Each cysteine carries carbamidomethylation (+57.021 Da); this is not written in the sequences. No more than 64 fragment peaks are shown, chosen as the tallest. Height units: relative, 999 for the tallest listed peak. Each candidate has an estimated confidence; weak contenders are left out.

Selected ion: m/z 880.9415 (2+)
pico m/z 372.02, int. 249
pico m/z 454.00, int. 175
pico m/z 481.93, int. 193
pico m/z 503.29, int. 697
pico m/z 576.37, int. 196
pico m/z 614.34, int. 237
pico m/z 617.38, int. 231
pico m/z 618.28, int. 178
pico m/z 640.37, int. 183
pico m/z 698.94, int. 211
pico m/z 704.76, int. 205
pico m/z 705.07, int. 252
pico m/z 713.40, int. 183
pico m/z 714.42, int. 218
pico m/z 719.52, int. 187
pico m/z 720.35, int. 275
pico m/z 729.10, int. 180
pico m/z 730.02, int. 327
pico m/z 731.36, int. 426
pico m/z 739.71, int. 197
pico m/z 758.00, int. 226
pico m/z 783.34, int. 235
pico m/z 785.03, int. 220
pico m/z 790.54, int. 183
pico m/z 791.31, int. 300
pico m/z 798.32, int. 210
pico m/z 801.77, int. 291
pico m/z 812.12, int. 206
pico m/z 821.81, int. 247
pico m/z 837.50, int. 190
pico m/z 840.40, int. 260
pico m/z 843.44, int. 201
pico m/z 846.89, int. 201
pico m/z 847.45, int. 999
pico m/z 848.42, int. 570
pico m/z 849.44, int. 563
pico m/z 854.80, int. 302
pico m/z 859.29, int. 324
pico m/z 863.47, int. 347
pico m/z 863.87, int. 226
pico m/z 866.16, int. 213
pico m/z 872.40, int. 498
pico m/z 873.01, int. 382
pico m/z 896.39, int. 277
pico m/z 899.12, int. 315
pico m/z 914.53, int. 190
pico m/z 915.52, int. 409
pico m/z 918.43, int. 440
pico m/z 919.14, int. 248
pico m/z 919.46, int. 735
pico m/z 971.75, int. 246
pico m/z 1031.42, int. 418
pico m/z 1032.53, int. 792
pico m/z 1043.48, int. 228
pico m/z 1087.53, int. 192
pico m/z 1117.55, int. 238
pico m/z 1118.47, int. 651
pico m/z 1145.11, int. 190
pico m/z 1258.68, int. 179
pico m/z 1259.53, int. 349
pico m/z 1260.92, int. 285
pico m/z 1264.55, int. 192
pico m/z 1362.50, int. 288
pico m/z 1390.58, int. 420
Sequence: AAVSCGAILAGATDEQVK
Estimated probability: 90%
Next best: none in contention
Monoisotopic mass: 1759.8774 Da | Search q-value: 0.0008
Peak labels: 503.29 is y4, 719.52 is y6, 790.54 is y7, 847.45 is y8, 918.43 is y9, 1031.42 is y10, 617.38 is b7, 843.44 is b9, 914.53 is b10, 1258.68 is b14, 896.39 is b10-18, 848.42 is y8 iso1

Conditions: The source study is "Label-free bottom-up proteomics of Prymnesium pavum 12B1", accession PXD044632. In terms of species, the sample is from Prymnesium parvum. Sample details: strain: 12B1; material: lyophilized cell pellet; extract: tryptic peptides (urea/SDS lysate). Digestion of the proteins employed trypsin. Data were collected with CID fragmentation on Orbitrap Fusion. Fragment masses are of low resolution, good to about 0.5 m/z.